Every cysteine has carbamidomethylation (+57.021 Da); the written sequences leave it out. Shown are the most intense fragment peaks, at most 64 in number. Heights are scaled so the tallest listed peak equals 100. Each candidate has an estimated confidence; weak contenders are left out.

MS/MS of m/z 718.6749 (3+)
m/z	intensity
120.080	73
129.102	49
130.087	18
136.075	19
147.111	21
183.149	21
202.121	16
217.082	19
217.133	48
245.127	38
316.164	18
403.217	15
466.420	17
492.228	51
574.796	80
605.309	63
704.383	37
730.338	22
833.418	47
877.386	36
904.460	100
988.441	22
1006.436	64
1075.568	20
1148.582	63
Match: LKDEEDFEPFAEVLSEEK (firm)
Chemical formula: C96H144N20O36 | Calculated monoisotopic mass: 2153.0052 Da | Cleavages seen: 9 of 17 | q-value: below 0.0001 | Species: Caenorhabditis elegans | Measured neutral mass: 2153.003 Da
Fragment assignments: y1 (147.111), y4 (492.228), y5 (605.309), y6 (704.383), y7 (833.418), y8 (904.460), y10 (1148.582), y10^2 (574.796), b6 (730.338), b7 (877.386), b8 (1006.436), y1-H2O (129.102), y1-NH3 (130.087), b8-H2O (988.441), internal SE (217.082), internal PF-CO (217.133), internal PF (245.127), internal PFA (316.164), F immonium (120.080)

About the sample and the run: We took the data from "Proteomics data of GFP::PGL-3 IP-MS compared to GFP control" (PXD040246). Species: Caenorhabditis elegans. The sample: material: embryos; treatment: heat stress (26 °C); extract: GFP-Trap immunoprecipitation. For digestion, trypsin was used. Fragment spectra were generated by HCD and measured on Orbitrap Exploris 480.